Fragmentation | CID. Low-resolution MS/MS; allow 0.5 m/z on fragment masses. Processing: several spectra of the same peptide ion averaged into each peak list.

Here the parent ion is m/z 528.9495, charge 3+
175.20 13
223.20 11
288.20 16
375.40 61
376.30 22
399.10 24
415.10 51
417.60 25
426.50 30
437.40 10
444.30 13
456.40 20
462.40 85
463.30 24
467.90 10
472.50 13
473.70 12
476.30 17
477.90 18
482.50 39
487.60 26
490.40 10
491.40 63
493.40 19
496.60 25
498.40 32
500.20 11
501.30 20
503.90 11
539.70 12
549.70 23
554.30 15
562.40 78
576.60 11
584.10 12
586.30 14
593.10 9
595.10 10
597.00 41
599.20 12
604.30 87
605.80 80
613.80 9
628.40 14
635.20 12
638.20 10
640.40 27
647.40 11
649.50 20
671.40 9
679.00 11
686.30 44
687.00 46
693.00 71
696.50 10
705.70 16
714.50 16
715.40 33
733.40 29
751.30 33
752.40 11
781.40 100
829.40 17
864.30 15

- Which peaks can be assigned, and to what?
  y1 175.20, y2 288.20, y3 375.40, y4-H2O 444.30, y4 462.40, y4 M+1 463.30, b9-H2O^2 482.50, b9^2 491.40, b11^2 562.40, b12-H2O^2 597.00, y6 604.30, b12^2 605.80, b13^2 649.50, y7 733.40, b7 751.30, b7 M+1 752.40

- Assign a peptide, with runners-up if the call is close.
  1. SHNSLIVTEAASSLR | 99%